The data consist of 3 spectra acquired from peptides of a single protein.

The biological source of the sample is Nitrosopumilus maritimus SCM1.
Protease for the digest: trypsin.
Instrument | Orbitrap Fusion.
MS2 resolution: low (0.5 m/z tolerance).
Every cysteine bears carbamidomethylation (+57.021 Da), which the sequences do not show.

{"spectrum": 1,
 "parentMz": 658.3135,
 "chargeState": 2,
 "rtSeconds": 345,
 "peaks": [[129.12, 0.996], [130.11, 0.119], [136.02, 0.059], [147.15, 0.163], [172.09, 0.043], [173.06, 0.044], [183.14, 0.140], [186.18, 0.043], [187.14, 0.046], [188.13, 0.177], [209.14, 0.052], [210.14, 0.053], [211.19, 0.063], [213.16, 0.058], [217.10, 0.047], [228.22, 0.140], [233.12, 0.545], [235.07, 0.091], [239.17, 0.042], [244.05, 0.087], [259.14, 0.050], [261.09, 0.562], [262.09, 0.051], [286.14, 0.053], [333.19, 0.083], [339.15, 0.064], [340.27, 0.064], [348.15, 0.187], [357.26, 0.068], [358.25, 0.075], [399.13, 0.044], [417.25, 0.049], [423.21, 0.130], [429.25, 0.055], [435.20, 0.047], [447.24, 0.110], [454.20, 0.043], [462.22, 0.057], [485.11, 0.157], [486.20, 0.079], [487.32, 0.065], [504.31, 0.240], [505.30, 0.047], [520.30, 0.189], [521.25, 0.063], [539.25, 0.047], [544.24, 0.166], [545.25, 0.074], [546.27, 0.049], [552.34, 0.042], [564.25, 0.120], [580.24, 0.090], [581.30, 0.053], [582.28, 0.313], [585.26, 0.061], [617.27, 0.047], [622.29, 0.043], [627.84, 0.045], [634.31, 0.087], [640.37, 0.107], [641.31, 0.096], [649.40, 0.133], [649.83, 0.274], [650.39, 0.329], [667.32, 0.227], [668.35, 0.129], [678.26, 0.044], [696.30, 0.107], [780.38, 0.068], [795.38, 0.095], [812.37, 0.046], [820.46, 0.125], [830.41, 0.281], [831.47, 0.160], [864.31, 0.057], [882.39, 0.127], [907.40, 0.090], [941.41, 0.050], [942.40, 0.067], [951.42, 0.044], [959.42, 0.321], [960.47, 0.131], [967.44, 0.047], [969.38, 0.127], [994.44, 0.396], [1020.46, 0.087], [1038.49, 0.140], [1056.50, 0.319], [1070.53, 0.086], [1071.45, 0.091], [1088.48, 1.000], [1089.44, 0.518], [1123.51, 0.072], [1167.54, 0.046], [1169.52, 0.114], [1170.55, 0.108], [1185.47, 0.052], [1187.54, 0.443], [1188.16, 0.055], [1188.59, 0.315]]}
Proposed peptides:
- KVEEYYGNGEK - 99%
Marked peaks: 129.12 (y_1-H2O); 136.02 (imm Y); 147.15 (y_1); 210.14 (b_2-H2O); 211.19 (b_2-NH3); 228.22 (b_2); 259.14 (y_2-NH3); 333.19 (y_3); 339.15 (b_3-H2O); 357.26 (b_3); 429.25 (y_4-H2O); 447.24 (y_4); 504.31 (y_5); 505.30 (y_5 13C); 667.32 (y_6); 668.35 (y_6 13C); 795.38 (b_6-NH3); 830.41 (y_7); 831.47 (y_7 13C); 941.41 (y_8-H2O); 942.40 (y_8-NH3); 959.42 (y_8); 960.47 (y_8 13C); 1071.45 (y_9-NH3); 1088.48 (y_9); 1089.44 (y_9 13C); 1169.52 (b_10); 1187.54 (y_10)

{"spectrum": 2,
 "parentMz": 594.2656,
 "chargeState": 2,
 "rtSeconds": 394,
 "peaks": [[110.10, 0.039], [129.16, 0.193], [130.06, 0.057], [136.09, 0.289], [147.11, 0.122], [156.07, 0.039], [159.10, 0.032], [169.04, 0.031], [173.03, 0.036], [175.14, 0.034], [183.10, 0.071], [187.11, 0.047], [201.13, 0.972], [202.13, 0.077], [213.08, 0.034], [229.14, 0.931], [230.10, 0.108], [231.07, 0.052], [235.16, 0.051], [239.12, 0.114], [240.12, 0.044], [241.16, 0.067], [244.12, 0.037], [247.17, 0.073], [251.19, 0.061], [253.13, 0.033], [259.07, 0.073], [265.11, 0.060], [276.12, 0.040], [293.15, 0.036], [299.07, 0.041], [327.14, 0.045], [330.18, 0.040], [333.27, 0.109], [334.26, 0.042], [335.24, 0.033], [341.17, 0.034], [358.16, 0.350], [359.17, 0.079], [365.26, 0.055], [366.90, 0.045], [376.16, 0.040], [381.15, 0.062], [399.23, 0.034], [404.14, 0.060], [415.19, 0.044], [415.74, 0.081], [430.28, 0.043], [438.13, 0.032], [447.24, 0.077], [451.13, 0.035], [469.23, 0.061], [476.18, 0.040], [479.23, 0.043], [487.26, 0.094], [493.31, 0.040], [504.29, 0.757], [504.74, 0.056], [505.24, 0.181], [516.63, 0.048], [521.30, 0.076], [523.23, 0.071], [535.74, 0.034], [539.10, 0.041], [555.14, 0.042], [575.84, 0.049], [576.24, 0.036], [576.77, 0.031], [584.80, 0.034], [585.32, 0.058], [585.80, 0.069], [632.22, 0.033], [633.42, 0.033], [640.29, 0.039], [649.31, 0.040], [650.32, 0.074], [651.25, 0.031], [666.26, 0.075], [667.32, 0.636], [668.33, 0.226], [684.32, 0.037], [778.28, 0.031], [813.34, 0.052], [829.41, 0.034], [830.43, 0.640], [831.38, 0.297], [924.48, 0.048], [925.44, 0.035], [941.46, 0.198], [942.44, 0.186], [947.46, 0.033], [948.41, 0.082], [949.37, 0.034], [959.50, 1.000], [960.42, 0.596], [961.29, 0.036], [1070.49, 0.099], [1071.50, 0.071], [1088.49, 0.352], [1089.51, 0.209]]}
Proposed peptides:
- VEEYYGNGEK - 99%
Marked peaks: 129.16 (y_1-H2O); 136.09 (imm Y); 147.11 (y_1); 201.13 (a_2); 229.14 (b_2); 276.12 (y_2); 330.18 (a_3); 333.27 (y_3); 358.16 (b_3); 359.17 (b_3 13C); 415.74 (y_7^2); 447.24 (y_4); 487.26 (y_5-NH3); 493.31 (a_4); 504.29 (y_5); 521.30 (b_4); 649.31 (y_6-H2O); 650.32 (y_6-NH3); 651.25 (y_6-NH3 13C); 666.26 (b_5-H2O); 667.32 (y_6); 668.33 (y_6 13C); 684.32 (b_5); 813.34 (y_7-NH3); 830.43 (y_7); 831.38 (y_7 13C); 941.46 (y_8-H2O); 959.50 (y_8); 960.42 (y_8 13C); 1070.49 (y_9-H2O); 1088.49 (y_9); 1089.51 (y_9 13C)

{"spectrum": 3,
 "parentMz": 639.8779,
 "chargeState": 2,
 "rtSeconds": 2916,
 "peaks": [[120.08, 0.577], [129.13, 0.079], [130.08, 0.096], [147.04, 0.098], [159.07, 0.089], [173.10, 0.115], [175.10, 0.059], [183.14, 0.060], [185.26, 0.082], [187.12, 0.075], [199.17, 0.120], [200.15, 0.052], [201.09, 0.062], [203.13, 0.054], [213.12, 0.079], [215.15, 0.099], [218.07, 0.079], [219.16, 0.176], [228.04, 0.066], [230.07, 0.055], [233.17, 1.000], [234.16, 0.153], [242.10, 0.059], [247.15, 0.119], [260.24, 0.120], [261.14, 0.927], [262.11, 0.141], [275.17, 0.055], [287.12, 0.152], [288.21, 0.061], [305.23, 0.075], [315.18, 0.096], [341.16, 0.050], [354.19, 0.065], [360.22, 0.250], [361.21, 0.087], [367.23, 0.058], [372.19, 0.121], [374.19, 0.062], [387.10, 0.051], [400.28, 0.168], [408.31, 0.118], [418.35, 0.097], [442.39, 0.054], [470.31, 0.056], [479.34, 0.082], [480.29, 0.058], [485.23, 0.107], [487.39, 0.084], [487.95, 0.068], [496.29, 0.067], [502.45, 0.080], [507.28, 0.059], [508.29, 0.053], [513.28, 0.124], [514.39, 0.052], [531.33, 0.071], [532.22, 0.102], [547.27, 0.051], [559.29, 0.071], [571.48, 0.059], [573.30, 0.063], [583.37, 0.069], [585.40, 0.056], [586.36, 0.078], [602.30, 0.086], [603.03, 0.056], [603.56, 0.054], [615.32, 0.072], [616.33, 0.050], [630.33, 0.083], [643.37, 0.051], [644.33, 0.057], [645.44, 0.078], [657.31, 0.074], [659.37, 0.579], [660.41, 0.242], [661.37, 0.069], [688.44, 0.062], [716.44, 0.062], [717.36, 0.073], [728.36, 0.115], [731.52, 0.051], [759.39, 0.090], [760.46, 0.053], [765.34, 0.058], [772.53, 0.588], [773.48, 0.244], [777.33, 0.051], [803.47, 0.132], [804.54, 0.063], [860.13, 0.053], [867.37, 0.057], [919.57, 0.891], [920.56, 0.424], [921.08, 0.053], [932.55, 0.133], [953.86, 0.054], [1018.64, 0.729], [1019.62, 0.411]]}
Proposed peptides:
- FLVFLGDNILK - 99%
Marked peaks: 129.13 (y_1-H2O); 130.08 (y_1-NH3); 147.04 (y_1); 233.17 (a_2); 260.24 (y_2); 261.14 (b_2); 360.22 (b_3); 361.21 (b_3 13C); 470.31 (y_4-NH3); 479.34 (a_4); 487.39 (y_4); 507.28 (b_4); 585.40 (y_5-NH3); 602.30 (y_5); 659.37 (y_6); 660.41 (y_6 13C); 772.53 (y_7); 773.48 (y_7 13C); 919.57 (y_8); 920.56 (y_8 13C); 1018.64 (y_9)

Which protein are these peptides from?
Glucose-1-phosphate thymidyltransferase (Nmar_0124, A9A1Q3).

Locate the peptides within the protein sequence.
KVEEYYGNGEK (60-70), VEEYYGNGEK (61-70), FLVFLGDNILK (102-112).

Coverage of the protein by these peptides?
They cover 6% of the protein, 22 of its 351 residues.